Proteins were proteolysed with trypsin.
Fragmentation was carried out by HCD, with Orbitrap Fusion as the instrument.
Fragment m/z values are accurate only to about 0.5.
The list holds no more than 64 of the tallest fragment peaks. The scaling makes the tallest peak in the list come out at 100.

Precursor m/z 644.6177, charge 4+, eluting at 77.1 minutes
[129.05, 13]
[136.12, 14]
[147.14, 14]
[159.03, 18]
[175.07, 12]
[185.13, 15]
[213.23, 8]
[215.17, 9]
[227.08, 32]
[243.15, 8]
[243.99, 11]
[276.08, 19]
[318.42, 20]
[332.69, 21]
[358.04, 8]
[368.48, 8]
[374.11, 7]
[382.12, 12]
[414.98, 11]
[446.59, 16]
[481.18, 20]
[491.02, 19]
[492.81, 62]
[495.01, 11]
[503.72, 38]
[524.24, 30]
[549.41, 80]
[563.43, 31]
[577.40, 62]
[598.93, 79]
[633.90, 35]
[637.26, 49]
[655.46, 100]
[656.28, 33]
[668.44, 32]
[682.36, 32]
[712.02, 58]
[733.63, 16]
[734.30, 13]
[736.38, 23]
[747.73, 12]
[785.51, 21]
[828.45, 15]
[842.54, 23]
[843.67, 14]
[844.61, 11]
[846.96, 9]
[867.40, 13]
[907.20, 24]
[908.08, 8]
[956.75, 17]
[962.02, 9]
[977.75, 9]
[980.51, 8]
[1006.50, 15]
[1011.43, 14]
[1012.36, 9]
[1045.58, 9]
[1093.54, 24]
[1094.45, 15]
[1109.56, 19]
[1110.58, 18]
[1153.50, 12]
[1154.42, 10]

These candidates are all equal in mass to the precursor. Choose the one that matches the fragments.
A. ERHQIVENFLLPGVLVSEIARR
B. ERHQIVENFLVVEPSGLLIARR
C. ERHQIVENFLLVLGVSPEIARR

Best fit: C

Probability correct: 0.99
Explained peaks: 175.07 is y1, 276.08 is b4++, 332.69 is b5++, 382.12 is b6++, 414.98 is y7++, 492.81 is y9++, 503.72 is b8++, 524.24 is y14+++, 549.41 is y10++, 577.40 is b9++, 598.93 is y11++, 633.90 is b10++, 655.46 is y12++, 712.02 is y13++, 785.51 is y14++, 828.45 is y7, 842.54 is y15++, 907.20 is y16++, 956.75 is y17++, 1006.50 is b8, 1153.50 is b9, 1154.42 is b9 iso1